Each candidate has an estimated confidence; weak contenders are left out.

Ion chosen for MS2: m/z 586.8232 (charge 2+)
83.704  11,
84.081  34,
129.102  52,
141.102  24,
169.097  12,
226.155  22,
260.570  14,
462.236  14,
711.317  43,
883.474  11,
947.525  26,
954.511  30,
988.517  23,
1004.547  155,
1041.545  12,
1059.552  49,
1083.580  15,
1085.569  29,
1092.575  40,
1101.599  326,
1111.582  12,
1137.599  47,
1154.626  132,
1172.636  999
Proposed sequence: APGGGSKKRDSL
Confidence: probable, 90%
Modifications: none
Elemental formula: C48H85N17O17
Calculated mass: 1171.6309 Da
Precursor error: +0.8 ppm
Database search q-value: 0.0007
Order not shown by the fragments: G4-D10
Ion assignments:
  1172.636 p
  1101.599 y11
  1004.547 y10
  84.081 Imm-K-NH3
  954.511 b10
  947.525 y9
  141.102 a2
  1083.580 y11-H2O
  1041.545 b11
  169.097 b2

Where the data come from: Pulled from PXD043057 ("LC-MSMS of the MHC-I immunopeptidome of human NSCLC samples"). The biological material was derived from Homo sapiens. Conditions of this sample: material: lung tumor tissue; clinical group: non-small cell lung carcinoma; extract: MHC class I immunoprecipitation (W6/32), eluted peptides. The samples were not digested with a protease. The experiment used orbitrap as its mass spectrometer.